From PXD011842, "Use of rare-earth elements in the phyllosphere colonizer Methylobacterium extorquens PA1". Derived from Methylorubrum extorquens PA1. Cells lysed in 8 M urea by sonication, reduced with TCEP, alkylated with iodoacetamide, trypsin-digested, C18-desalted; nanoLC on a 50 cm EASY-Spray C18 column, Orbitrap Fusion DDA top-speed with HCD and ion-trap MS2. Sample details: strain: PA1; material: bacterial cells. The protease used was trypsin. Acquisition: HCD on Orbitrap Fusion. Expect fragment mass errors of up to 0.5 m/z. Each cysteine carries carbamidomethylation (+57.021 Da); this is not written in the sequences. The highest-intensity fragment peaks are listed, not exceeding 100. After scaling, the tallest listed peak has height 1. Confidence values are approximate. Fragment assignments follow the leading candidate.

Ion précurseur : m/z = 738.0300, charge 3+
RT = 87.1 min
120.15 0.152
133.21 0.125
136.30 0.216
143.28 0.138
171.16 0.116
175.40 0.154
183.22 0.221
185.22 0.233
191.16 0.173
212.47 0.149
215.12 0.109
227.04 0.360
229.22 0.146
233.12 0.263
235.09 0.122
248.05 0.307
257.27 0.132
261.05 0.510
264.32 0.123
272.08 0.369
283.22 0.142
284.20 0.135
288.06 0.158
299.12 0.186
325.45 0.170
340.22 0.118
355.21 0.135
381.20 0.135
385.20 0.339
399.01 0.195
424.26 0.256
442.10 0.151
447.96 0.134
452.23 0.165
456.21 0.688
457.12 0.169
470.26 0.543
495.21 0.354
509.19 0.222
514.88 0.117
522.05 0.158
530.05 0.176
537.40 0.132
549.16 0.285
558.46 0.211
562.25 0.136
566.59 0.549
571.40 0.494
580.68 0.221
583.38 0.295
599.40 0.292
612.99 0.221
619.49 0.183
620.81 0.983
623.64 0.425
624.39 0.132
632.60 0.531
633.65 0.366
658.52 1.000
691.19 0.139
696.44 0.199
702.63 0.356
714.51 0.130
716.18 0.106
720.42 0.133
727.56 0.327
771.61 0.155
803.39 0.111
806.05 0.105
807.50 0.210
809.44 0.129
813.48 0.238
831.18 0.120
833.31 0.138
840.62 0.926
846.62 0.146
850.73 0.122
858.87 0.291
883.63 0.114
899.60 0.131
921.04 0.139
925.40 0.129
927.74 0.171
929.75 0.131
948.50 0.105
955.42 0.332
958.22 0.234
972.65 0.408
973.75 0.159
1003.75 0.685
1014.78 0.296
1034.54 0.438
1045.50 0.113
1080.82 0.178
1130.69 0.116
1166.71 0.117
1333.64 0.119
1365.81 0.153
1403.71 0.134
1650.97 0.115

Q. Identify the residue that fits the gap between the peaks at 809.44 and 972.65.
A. The residue mass of tyrosine (Y) is 163.06, which matches the gap of 163.21.

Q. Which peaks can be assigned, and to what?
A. 175.40: y1, 385.20: y3, 456.21: y4, 571.40: y5, 658.52: y6, 771.61: y7, 899.60: y8, 1014.78: y9, 620.81: y11++, 1403.71: y12, 702.63: y12++, 229.22: b2, 696.44: b6, 809.44: b7, 972.65: b8, 136.30: Y immonium, 457.12: y4 13C, 973.75: b8 13C

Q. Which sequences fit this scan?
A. MPPSPWLYPEDQISDAPLR (near certain, 99%)

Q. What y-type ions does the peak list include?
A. y1, y3, y4, y5, y6, y7, y8, y9, y11 and y12.